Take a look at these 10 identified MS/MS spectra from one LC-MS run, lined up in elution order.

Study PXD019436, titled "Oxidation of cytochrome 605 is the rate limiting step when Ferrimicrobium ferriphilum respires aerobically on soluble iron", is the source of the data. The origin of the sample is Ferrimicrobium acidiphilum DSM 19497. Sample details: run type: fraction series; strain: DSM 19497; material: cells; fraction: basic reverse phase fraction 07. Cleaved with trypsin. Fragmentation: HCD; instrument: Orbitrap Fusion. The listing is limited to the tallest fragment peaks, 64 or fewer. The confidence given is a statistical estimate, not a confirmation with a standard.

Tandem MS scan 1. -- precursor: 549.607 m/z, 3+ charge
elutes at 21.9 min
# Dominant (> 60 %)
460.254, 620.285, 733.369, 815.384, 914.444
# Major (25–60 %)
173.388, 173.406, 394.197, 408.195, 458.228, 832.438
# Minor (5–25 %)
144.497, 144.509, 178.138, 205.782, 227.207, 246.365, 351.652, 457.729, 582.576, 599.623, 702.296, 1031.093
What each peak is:
* 460.254 = y4
* 620.285 = y5
* 733.369 = y6
* 832.438 = y7
* 702.296 = b7
* 351.652 = b7^2
* 815.384 = b8
* 408.195 = b8^2
* 914.444 = b9
* 457.729 = b9^2
Candidate peptides:
1. DHPHSAGIVIC(+57.02)PTSR (fairly confident)
Backbone bonds with an ion: 5 of 14

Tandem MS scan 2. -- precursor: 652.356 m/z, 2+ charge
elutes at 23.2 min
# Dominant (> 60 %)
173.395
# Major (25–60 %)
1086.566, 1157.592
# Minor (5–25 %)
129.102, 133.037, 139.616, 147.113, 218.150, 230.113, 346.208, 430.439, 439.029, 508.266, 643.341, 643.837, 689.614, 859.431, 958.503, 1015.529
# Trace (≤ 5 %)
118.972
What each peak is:
* 147.113 = y1
* 218.150 = y2
* 346.208 = y4
* 859.431 = b7
* 958.503 = b8
* 1015.529 = b9
* 508.266 = b9^2
* 1086.566 = b10
* 1157.592 = b11
* 129.102 = y1-18
* 643.837 = precursor-17^2
Candidate peptides:
1. IRVEETMVGAAK (fairly confident)
Backbone bonds with an ion: 5 of 11

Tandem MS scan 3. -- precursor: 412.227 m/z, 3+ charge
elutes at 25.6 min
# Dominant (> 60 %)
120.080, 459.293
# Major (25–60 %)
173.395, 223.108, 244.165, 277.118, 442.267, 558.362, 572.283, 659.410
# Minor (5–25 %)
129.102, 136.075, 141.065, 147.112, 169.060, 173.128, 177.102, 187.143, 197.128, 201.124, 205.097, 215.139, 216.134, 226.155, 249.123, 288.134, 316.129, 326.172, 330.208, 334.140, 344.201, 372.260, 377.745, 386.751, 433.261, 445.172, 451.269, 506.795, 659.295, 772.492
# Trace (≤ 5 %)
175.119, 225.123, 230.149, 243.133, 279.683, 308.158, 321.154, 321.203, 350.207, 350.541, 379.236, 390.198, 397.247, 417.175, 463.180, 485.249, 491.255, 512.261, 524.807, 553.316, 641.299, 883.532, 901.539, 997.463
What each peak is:
* 147.112 = y1
* 244.165 = y2
* 372.260 = y3
* 459.293 = y4
* 230.149 = y4^2
* 558.362 = y5
* 279.683 = y5^2
* 659.410 = y6
* 330.208 = y6^2
* 772.492 = y7
* 386.751 = y7^2
* 901.539 = y8
* 451.269 = y8^2
* 524.807 = y9^2
* 350.207 = y9^3
* 553.316 = y10^2
* 334.140 = b3
* 463.180 = b4
* 129.102 = y1-18
* 226.155 = y2-18
* 442.267 = y4-17
* 321.203 = y6-18^2
* 377.745 = y7-18^2
* 883.532 = y8-18
* 169.060 = b2-18
* 316.129 = b3-18
* 445.172 = b4-18
* 659.295 = b6-18
* 173.128 = int. TV-28
* 177.102 = int. GF-28
* 187.143 = int. LT-28
* 197.128 = int. LT-18
* 201.124 = int. TV
* 205.097 = int. GF
* 215.139 = int. LT
* 216.134 = int. SK
* 225.123 = int. EL-18
* 243.133 = int. EL
* 249.123 = int. FE-28
* 277.118 = int. FE
* 120.080 = imm. F
* 350.541 = y9^3 iso1
Candidate peptides:
1. EGFELTVSKPK (confident)
Backbone bonds with an ion: 10 of 10

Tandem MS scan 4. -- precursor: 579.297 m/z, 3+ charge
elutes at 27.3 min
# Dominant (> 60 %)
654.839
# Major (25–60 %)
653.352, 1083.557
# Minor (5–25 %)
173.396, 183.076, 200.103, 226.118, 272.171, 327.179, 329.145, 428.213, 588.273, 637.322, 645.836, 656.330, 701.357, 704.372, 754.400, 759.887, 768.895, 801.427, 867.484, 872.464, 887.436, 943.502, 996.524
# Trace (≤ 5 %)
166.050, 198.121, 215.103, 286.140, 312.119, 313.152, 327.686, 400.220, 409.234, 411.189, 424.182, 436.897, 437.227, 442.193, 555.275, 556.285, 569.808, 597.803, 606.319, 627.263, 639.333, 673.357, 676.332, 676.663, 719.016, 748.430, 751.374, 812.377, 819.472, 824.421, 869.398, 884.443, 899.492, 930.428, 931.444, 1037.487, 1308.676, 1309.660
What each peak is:
* 272.171 = y2
* 409.234 = y3
* 653.352 = y5
* 327.179 = y5^2
* 754.400 = y6
* 867.484 = y7
* 996.524 = y8
* 1083.557 = y9
* 1308.676 = y11
* 654.839 = y11^2
* 704.372 = y12^2
* 768.895 = y13^2
* 200.103 = b2
* 329.145 = b3
* 428.213 = b4
* 869.398 = b8
* 597.803 = y10-17^2
* 645.836 = y11-18^2
* 759.887 = y13-18^2
* 183.076 = b2-17
* 312.119 = b3-17
* 411.189 = b4-17
* 400.220 = a4
* 226.118 = int. PQ
* 313.152 = int. PQS
* 442.193 = int. PQSE
* 555.275 = int. PQSEL
Candidate peptides:
1. AQEVPQSELTPFHPR (confident)
Backbone bonds with an ion: 10 of 14

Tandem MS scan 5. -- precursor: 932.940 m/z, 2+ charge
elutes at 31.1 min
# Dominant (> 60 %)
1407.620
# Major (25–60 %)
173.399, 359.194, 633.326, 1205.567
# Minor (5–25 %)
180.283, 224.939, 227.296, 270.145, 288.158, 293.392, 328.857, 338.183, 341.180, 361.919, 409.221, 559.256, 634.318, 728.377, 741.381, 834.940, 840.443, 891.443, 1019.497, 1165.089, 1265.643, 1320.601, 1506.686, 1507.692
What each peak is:
* 338.183 = y2
* 409.221 = y3
* 728.377 = y6
* 891.443 = y7
* 1019.497 = y8
* 1205.567 = y10
* 1320.601 = y11
* 1407.620 = y12
* 1506.686 = y13
* 288.158 = b3
* 359.194 = b4
* 270.145 = b3-18
* 341.180 = b4-18
* 1507.692 = y13 iso1
Candidate peptides:
1. SSLAVSDGEQYGYVAYR (confident)
Backbone bonds with an ion: 10 of 16

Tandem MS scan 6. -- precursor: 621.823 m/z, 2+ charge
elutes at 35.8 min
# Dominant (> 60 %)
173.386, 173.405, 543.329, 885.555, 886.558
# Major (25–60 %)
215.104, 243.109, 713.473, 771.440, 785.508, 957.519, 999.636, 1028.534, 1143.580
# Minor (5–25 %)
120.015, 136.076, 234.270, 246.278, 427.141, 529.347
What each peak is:
* 543.329 = y4
* 771.440 = y6
* 957.519 = y8
* 1028.534 = y9
* 1143.580 = y10
* 215.104 = b2
Candidate peptides:
1. VDAGELDPWIK (confident)
Backbone bonds with an ion: 5 of 10

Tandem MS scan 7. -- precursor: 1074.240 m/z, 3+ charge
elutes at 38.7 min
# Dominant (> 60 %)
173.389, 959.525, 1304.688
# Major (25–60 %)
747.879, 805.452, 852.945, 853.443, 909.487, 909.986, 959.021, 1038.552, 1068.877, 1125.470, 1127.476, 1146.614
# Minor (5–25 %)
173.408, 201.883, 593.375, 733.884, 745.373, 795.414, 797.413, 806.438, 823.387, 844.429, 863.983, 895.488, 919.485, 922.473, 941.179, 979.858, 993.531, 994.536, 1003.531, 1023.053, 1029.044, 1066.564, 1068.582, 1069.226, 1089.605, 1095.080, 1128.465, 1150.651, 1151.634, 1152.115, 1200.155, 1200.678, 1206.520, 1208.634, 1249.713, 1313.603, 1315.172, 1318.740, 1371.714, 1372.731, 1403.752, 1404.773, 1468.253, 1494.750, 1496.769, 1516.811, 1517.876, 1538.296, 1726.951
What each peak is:
* 593.375 = y5
* 805.452 = y7
* 919.485 = y8
* 1089.605 = y10
* 1146.614 = y11
* 1304.688 = y13
* 1403.752 = y14
* 1516.811 = y15
* 1726.951 = y17
* 863.983 = y17^2
* 823.387 = b6
* 922.473 = b7
* 1494.750 = b12
* 747.879 = b12^2
* 852.945 = b14^2
* 909.487 = b15^2
* 959.021 = b16^2
* 1066.564 = b19^2
* 1095.080 = b20^2
* 1151.634 = b21^2
* 1208.634 = b22^2
* 844.429 = b14-17^2
* 993.531 = b17-18^2
* 1029.044 = b18-18^2
* 1068.582 = precursor-17^3
* 853.443 = b14^2 iso1
* 909.986 = b15^2 iso1
* 959.525 = b16^2 iso1
Candidate peptides:
1. WVDWHVVHQLGHPILVSAGGINPDIYAVK (fairly confident)
Backbone bonds with an ion: 12 of 28

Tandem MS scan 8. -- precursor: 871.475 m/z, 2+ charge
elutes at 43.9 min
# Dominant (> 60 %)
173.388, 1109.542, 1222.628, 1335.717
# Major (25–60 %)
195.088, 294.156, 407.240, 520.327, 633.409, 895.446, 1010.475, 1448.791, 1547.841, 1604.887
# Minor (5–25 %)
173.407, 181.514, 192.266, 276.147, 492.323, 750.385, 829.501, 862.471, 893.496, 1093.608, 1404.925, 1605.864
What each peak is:
* 895.446 = y8
* 1010.475 = y9
* 1109.542 = y10
* 1222.628 = y11
* 1335.717 = y12
* 1448.791 = y13
* 1604.887 = y15
* 195.088 = b2
* 294.156 = b3
* 407.240 = b4
* 520.327 = b5
* 633.409 = b6
* 276.147 = b3-18
* 829.501 = b8-18
* 862.471 = precursor-18^2
Candidate peptides:
1. HGVLLIVDSVIC(+57.02)GFGR (confident)
Backbone bonds with an ion: 8 of 15

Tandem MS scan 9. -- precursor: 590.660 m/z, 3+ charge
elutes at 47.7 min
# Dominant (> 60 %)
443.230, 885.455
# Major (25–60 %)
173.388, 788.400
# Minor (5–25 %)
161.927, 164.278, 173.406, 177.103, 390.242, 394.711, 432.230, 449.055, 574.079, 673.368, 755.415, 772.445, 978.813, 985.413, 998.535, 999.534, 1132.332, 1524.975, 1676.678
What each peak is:
* 788.400 = y6
* 885.455 = y7
* 443.230 = y7^2
* 998.535 = y8
* 432.230 = b4
* 673.368 = b6
* 772.445 = b7
* 755.415 = b7-17
* 177.103 = a2
* 999.534 = y8 iso1
Candidate peptides:
1. GFNLQLVLPPYFYAK (fairly confident)
Backbone bonds with an ion: 5 of 14

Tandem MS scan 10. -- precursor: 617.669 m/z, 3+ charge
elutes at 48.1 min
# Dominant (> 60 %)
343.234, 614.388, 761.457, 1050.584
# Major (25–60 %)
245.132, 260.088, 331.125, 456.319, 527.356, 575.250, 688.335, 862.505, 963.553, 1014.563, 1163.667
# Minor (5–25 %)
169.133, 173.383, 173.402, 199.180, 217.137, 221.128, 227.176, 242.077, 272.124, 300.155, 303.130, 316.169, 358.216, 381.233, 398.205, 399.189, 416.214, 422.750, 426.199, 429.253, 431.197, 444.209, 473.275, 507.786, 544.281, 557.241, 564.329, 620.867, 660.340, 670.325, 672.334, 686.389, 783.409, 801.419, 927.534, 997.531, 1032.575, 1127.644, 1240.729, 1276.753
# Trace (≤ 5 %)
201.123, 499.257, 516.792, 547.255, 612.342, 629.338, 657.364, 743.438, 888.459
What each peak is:
* 343.234 = y3
* 456.319 = y4
* 527.356 = y5
* 614.388 = y6
* 761.457 = y7
* 381.233 = y7^2
* 862.505 = y8
* 963.553 = y9
* 1050.584 = y10
* 1163.667 = y11
* 1276.753 = y12
* 260.088 = b3
* 331.125 = b4
* 444.209 = b5
* 575.250 = b6
* 688.335 = b7
* 801.419 = b8
* 888.459 = b9
* 422.750 = y8-18^2
* 473.275 = y9-18^2
* 1032.575 = y10-18
* 516.792 = y10-18^2
* 242.077 = b3-18
* 426.199 = b5-18
* 557.241 = b6-18
* 670.325 = b7-18
* 783.409 = b8-18
* 303.130 = a4
* 416.214 = a5
* 547.255 = a6
* 660.340 = a7
* 199.180 = int. LI-28
* 201.123 = int. IS
* 217.137 = int. LM-28
* 227.176 = int. LI
* 245.132 = int. LM
* 300.155 = int. DAL
* 316.169 = int. ALM
* 358.216 = int. LML
* 429.253 = int. ALML
* 431.197 = int. DALM
Candidate peptides:
1. GSDALMLISTTFSALPVK (confident)
Backbone bonds with an ion: 13 of 17